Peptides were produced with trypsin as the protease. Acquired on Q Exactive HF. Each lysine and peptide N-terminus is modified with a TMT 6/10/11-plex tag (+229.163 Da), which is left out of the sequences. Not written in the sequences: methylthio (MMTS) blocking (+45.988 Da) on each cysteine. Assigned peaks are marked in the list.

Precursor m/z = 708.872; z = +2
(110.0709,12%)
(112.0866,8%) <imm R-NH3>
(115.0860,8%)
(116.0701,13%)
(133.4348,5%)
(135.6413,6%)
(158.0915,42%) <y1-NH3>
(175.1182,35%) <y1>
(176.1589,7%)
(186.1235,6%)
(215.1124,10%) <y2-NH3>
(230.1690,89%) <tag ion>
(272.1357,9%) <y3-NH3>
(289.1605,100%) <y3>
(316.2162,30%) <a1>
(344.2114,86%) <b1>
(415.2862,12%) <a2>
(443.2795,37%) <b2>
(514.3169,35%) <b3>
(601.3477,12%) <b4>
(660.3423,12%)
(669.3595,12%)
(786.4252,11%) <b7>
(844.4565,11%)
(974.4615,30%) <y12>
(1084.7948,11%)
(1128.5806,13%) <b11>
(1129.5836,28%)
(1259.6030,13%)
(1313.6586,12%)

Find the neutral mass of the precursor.
Evaluating 2 × (m/z − 1.00728) gives 1415.729 Da.

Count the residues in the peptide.
14 residues.

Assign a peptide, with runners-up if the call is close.
NVASAGGGIGDGGR (very high)

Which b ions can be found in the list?
b1, b2, b3, b4, b7 and b11.

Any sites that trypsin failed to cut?
It has none.

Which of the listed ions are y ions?
y1, y3 and y12.